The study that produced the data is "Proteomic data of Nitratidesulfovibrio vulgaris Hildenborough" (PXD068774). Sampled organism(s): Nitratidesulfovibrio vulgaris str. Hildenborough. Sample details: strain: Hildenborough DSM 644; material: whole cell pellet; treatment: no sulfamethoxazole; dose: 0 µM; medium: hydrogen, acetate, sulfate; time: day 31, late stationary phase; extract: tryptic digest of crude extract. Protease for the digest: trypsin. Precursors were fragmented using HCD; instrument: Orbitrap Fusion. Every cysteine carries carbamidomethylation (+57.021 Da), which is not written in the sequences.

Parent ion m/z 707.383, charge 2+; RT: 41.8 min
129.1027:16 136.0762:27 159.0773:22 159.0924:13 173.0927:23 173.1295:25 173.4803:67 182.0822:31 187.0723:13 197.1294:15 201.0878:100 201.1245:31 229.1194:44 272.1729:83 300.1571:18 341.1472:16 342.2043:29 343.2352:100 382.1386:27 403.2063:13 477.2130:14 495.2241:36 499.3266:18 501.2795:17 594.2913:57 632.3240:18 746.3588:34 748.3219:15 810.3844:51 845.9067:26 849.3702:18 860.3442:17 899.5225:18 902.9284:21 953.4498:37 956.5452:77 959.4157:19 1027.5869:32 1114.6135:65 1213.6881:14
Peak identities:
y3 343.2352
y5 499.3266
y9 899.5225
y10 956.5452
y11 1027.5869
y12 1114.6135
y13 1213.6881
b2 201.0878
b3 300.1571
y1-H2O 129.1027
a2 173.0927
Top candidate: AEVSAGGTLEGVPVK
Estimated confidence: 99%
Modifications: none
Molecular formula: C61H104N16O22
Explained intensity: 36%
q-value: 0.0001
Protein: DUF748 domain-containing protein (DVU_0961, Q72DG8)
Taxon: Nitratidesulfovibrio vulgaris
Order taken from the database: A1-E2, G7-E10, G11-V12, P13-K15